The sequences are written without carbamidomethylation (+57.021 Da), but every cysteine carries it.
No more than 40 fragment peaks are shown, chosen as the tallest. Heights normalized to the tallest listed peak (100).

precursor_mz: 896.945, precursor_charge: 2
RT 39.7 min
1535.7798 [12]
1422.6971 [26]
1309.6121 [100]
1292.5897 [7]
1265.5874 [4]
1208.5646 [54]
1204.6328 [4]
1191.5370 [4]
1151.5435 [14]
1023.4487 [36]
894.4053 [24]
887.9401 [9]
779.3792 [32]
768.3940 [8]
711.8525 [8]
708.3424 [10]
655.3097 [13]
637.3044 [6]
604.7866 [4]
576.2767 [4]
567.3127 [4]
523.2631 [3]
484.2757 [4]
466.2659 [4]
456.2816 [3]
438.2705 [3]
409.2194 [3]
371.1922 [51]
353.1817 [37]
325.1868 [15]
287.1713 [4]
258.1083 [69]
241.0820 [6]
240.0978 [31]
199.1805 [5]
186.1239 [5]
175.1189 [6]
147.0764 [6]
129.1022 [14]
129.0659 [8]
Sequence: EQLITGKEDAANNYAR
Est. probability: 99%
Mods: none; Bond coverage: 13 of 15; Stretches of unproven order: E1-Q2, Y14-A15
Peaks accounted for:
y12	1309.6121
b2	258.1083
y11	1208.5646
b3	371.1922
b3-H2O	353.1817
y9	1023.4487
y7	779.3792
b2-H2O	240.0978
y13	1422.6971
y8	894.4053
y10	1151.5435
y12^2	655.3097
y14	1535.7798
y6	708.3424
precursor-H2O^2	887.9401
y13^2	711.8525
y14^2	768.3940
y12-NH3	1292.5897
b2-NH3	241.0820
y1	175.1189
y5	637.3044
GK internal	186.1239
y11-NH3	1191.5370
y11^2	604.7866
b4	484.2757
TGK internal	287.1713
b5-H2O	567.3127
y10^2	576.2767
b4-H2O	466.2659
y4	523.2631
a4	456.2816
y3	409.2194

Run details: Source organism: Homo sapiens. Sample details: clinical group: histologically normal; time: adult; material: frontal cortex; extract: basic reversed-phase peptide fractionation; method: basic reversed-phase fractionation, LTQ Orbitrap Elite; fraction: 01. Fragmented by HCD.